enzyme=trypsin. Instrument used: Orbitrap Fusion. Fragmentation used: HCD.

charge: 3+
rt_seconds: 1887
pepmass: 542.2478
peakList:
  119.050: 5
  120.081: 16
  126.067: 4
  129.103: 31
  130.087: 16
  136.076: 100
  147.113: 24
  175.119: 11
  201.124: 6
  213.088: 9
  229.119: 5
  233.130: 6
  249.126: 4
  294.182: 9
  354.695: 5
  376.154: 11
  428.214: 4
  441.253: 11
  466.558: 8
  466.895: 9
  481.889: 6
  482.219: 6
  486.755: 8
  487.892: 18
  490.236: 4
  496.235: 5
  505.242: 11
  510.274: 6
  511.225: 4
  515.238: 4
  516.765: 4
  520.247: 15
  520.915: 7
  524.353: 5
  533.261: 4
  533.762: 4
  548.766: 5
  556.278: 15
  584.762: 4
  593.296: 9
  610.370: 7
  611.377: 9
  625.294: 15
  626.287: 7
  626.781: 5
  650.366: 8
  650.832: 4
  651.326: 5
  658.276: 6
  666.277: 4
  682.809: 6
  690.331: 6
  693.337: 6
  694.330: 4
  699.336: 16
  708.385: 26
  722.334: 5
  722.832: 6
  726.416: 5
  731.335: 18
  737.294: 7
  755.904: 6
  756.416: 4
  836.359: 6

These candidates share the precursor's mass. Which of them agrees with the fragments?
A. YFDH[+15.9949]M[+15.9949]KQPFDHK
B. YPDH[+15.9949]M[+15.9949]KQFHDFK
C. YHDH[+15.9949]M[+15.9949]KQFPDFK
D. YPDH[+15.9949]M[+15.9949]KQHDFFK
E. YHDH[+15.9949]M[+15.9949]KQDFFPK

YPDH[+15.9949]M[+15.9949]KQHDFFK, listed as D. Matched b and y ions per candidate: 2 for A, 9 for B, 4 for C, 11 for D and 2 for E.

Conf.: 0.90
Explained peaks: 147.113 is y1 | 294.182 is y2 | 441.253 is y3 | 556.278 is y4 | 693.337 is y5 | 548.766 is y8++ | 625.294 is y9++ | 682.809 is y10++ | 731.335 is y11++ | 487.892 is y11+++ | 376.154 is b3 | 666.277 is b10++ | 129.103 is y1-H2O | 130.087 is y1-NH3 | 516.765 is y8-CH4SO++ | 593.296 is y9-CH4SO++ | 699.336 is y11-CH4SO++ | 722.334 is y11-H2O++ | 233.130 is a2 | 520.915 is prec-CH4SO+++ | 213.088 is internal PD | 120.081 is imm(F) | 136.076 is imm(Y) | 722.832 is y11-H2O++ iso1